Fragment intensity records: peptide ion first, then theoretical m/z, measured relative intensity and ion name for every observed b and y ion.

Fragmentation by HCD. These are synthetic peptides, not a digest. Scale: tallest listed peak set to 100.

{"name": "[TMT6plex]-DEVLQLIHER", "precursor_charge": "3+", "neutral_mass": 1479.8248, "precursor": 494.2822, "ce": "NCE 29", "mz_values": [175.119, 221.114, 277.656, 304.162, 334.198, 345.197, 398.227, 441.220, 454.769, 474.240, 554.305, 573.308, 589.343, 653.864, 667.389, 686.392, 795.447, 814.451, 908.531, 927.535, 1040.619], "intensity_values": [16, 24, 21, 14, 14, 4, 7, 74, 7, 38, 65, 100, 2, 1, 45, 42, 19, 28, 2, 10, 2], "assignment": ["y1", "y3^2", "y4^2", "y2", "y5^2", "b1", "y6^2", "y3", "y7^2", "b2", "y4", "b3", "b8^2", "b9^2", "y5", "b4", "y6", "b5", "y7", "b6", "b7"]}

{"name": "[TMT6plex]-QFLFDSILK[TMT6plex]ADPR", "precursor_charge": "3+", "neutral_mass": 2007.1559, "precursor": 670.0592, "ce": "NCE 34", "mz_values": [175.119, 272.172, 358.229, 505.297, 618.381, 775.971, 869.003, 880.477], "intensity_values": [6, 100, 3, 2, 2, 1, 33, 2], "assignment": ["y1", "y2", "b1", "b2", "b3", "b9^2", "b11^2", "b5"]}

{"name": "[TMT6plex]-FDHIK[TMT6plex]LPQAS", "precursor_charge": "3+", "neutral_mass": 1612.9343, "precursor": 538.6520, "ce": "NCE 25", "mz_values": [177.087, 315.166, 371.708, 402.198, 492.266, 493.316, 515.282, 550.337, 606.879, 629.324, 719.435, 872.540], "intensity_values": [2, 9, 5, 40, 4, 2, 9, 35, 100, 11, 5, 7], "assignment": ["y2", "b3^2", "b4^2", "y4", "b2", "y7^2", "y5", "b5^2", "b6^2", "b3", "b8^2", "y6"]}

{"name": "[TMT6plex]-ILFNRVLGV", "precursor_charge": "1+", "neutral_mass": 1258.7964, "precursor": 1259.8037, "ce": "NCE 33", "mz_values": [343.254, 456.338, 543.361, 603.407, 657.404, 717.450, 804.473, 873.551, 917.557, 972.619, 1085.703, 1142.725], "intensity_values": [78, 96, 26, 60, 23, 36, 25, 100, 23, 28, 32, 30], "assignment": ["b1", "b2", "y5", "b3", "y6", "b4", "y7", "b5", "y8", "b6", "b7", "b8"]}

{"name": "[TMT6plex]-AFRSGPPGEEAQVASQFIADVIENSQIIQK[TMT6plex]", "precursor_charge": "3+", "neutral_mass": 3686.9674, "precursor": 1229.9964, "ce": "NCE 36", "mz_values": [301.207, 376.276, 504.334, 564.804, 617.418, 629.325, 664.843, 728.873, 730.502, 748.430, 778.407, 813.925, 857.442, 858.561, 921.471, 945.593, 995.005, 1051.547, 1059.636, 1087.066, 1128.600, 1144.579, 1188.679, 1194.113, 1257.642, 1301.763, 1328.680, 1400.831, 1515.858, 1586.895], "intensity_values": [8, 68, 68, 13, 79, 17, 11, 75, 32, 17, 55, 55, 25, 22, 92, 29, 73, 34, 42, 16, 12, 100, 52, 18, 11, 37, 11, 14, 12, 15], "assignment": ["b1", "y1", "y2", "b9^2", "y3", "b10^2", "b11^2", "b12^2", "y4", "b5", "b13^2", "b14^2", "b15^2", "y5", "b16^2", "y6", "b17^2", "b18^2", "y7", "b19^2", "b9", "b20^2", "y8", "b21^2", "b10", "y9", "b11", "y10", "y11", "y12"]}

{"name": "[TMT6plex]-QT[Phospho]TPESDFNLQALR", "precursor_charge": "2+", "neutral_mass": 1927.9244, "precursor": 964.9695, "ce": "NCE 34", "mz_values": [175.119, 288.203, 358.229, 359.240, 487.299, 539.243, 600.383, 640.290, 714.426, 861.494, 866.386, 976.521, 1063.553, 1068.445, 1192.596, 1289.648, 1390.696], "intensity_values": [53, 6, 93, 18, 21, 13, 6, 9, 4, 80, 4, 6, 20, 7, 5, 100, 52], "assignment": ["y1", "y2", "b1", "y3", "y4", "b2", "y5", "b3", "y6", "y7", "b5", "y8", "y9", "b7", "y10", "y11", "y12"]}

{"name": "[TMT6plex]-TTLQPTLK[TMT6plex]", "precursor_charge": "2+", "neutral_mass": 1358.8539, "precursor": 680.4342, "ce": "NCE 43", "mz_values": [331.218, 376.276, 432.266, 489.360, 545.350, 590.407, 673.408, 687.460, 770.461, 815.519, 871.509, 928.603, 984.593, 1029.651], "intensity_values": [61, 79, 100, 34, 64, 19, 64, 93, 2, 5, 6, 3, 2, 4], "assignment": ["b1", "y1", "b2", "y2", "b3", "y3", "b4", "y4", "b5", "y5", "b6", "y6", "b7", "y7"]}

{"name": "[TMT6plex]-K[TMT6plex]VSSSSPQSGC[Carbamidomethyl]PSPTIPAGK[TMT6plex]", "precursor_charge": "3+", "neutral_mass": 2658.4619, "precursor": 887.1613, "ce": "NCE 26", "mz_values": [301.197, 357.739, 376.276, 433.297, 456.789, 504.334, 517.816, 548.832, 587.428, 601.387, 628.847, 630.372, 673.888, 686.497, 700.874, 702.398, 714.471, 782.414, 813.430, 815.519, 830.940, 874.456, 912.572, 947.593, 973.506, 999.604, 1030.048, 1034.625, 1096.656, 1256.687, 1259.736, 1313.708, 1346.768, 1400.740, 1403.789, 1563.820, 1747.905], "intensity_values": [5, 2, 2, 5, 9, 3, 4, 14, 2, 100, 5, 10, 9, 2, 1, 7, 6, 58, 8, 3, 2, 31, 27, 2, 12, 5, 18, 11, 29, 1, 5, 2, 2, 1, 3, 9, 1], "assignment": ["y4^2", "y5^2", "y1", "y2", "y7^2", "y3", "b6^2", "y9^2", "b1", "y4", "y10^2", "b8^2", "b9^2", "b2", "y12^2", "b10^2", "y5", "b11^2", "y14^2", "y6", "b12^2", "b13^2", "y7", "b5", "b15^2", "y8", "b16^2", "b6", "y9", "y10", "b8", "y11", "b9", "y12", "b10", "b11", "b13"]}

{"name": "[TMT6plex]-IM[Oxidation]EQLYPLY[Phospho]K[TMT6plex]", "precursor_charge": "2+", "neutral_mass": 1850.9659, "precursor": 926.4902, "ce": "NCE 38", "mz_values": [343.254, 376.276, 490.290, 619.305, 732.389, 747.391, 829.442, 860.475, 992.506, 1023.538, 1105.590, 1362.691], "intensity_values": [36, 34, 6, 20, 6, 15, 100, 14, 27, 14, 6, 2], "assignment": ["b1", "y1", "b2", "y2", "y3", "b4", "y4", "b5", "y5", "b6", "y6", "y8"]}

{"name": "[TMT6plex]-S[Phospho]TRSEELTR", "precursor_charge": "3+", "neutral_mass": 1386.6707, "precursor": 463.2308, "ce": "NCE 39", "mz_values": [175.119, 276.167, 327.662, 389.251, 397.169, 435.700, 445.738, 496.262, 500.221, 518.293, 556.763, 647.336, 734.368], "intensity_values": [100, 31, 17, 59, 17, 9, 7, 41, 18, 65, 4, 26, 56], "assignment": ["y1", "y2", "b3^2", "y3", "b1", "b5^2", "y7^2", "y8^2", "b6^2", "y4", "b7^2", "y5", "y6"]}

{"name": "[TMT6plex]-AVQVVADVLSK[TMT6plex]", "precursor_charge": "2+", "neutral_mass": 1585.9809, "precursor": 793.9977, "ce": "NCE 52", "mz_values": [301.207, 376.276, 400.276, 463.308, 528.334, 576.392, 627.403, 675.460, 726.471, 912.535], "intensity_values": [100, 9, 46, 9, 44, 3, 10, 2, 3, 3], "assignment": ["b1", "y1", "b2", "y2", "b3", "y3", "b4", "y4", "b5", "b7"]}

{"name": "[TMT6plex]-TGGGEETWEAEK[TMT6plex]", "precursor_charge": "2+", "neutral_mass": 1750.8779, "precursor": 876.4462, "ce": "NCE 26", "mz_values": [331.218, 376.276, 388.239, 445.261, 502.282, 505.318, 576.355, 631.325, 705.398, 711.341, 760.367, 861.415, 891.477, 992.525, 1047.495, 1121.568, 1176.537, 1247.574, 1250.610, 1307.632, 1376.617, 1421.675], "intensity_values": [45, 100, 16, 11, 9, 31, 77, 33, 29, 1, 41, 31, 25, 29, 15, 19, 40, 12, 3, 7, 32, 21], "assignment": ["b1", "y1", "b2", "b3", "b4", "y2", "y3", "b5", "y4", "y11^2", "b6", "b7", "y5", "y6", "b8", "y7", "b9", "b10", "y8", "y9", "b11", "y11"]}

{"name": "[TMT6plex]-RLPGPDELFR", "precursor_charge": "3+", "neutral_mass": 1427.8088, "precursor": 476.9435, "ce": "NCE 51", "mz_values": [175.119, 193.639, 250.181, 298.708, 322.187, 327.218, 375.745, 386.271, 433.258, 435.271, 497.780, 499.355, 564.314, 596.408, 653.430, 679.341, 776.394, 833.415, 865.509, 930.468, 994.552], "intensity_values": [100, 58, 2, 3, 19, 17, 9, 21, 88, 22, 5, 4, 33, 1, 5, 19, 5, 13, 15, 5, 1], "assignment": ["y1", "b1^2", "b2^2", "b3^2", "y2", "b4^2", "b5^2", "b1", "b6^2", "y3", "b7^2", "b2", "y4", "b3", "b4", "y5", "y6", "y7", "b6", "y8", "b7"]}